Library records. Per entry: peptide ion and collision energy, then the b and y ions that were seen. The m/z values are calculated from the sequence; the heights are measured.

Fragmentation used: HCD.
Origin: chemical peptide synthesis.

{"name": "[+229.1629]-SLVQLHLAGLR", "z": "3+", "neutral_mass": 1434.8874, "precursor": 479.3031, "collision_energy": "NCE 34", "peaks": [[175.119,110,"y1"],[317.202,30,"b1"],[333.706,280,"y6^2"],[345.224,80,"y3"],[390.248,40,"y7^2"],[416.262,500,"y4"],[430.286,250,"b2"],[454.277,250,"y8^2"],[510.824,60,"b7^2"],[529.346,999,"y5"],[574.853,60,"b9^2"],[657.413,519,"b4"],[666.405,320,"y6"],[770.497,340,"b5"],[779.489,100,"y7"],[907.547,40,"y8"]]}

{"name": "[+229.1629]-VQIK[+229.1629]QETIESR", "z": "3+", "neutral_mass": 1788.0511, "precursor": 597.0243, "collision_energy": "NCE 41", "peaks": [[175.119,400,"y1"],[262.151,999,"y2"],[329.239,330,"b1"],[391.194,60,"y3"],[457.297,390,"b2"],[464.323,240,"b4^2"],[504.278,50,"y4"],[528.352,140,"b5^2"],[570.381,130,"b3"],[592.874,280,"b6^2"],[605.325,170,"y5"],[610.346,50,"y8^2"],[643.398,260,"b7^2"],[666.888,40,"y9^2"],[699.940,70,"b8^2"],[730.917,100,"y10^2"],[734.368,60,"y6"],[764.461,70,"b9^2"],[807.977,90,"b10^2"],[862.427,80,"y7"],[1219.684,20,"y8"],[1332.768,10,"y9"],[1460.827,40,"y10"]]}

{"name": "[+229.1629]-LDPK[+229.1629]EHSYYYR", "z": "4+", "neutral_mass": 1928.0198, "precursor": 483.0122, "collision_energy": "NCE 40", "peaks": [[175.119,290,"y1"],[338.182,80,"y2"],[343.254,150,"b1"],[393.569,20,"b6^3"],[422.580,10,"b7^3"],[444.704,30,"y6^2"],[456.800,340,"b4^2"],[458.281,999,"b2"],[491.256,30,"y9^3"],[501.246,240,"y3"],[521.321,509,"b5^2"],[555.334,10,"b3"],[589.850,30,"b6^2"],[633.366,10,"b7^2"],[664.309,260,"y4"],[687.854,20,"y8^2"],[736.380,20,"y9^2"],[751.341,480,"y5"],[888.400,70,"y6"],[1017.442,30,"y7"]]}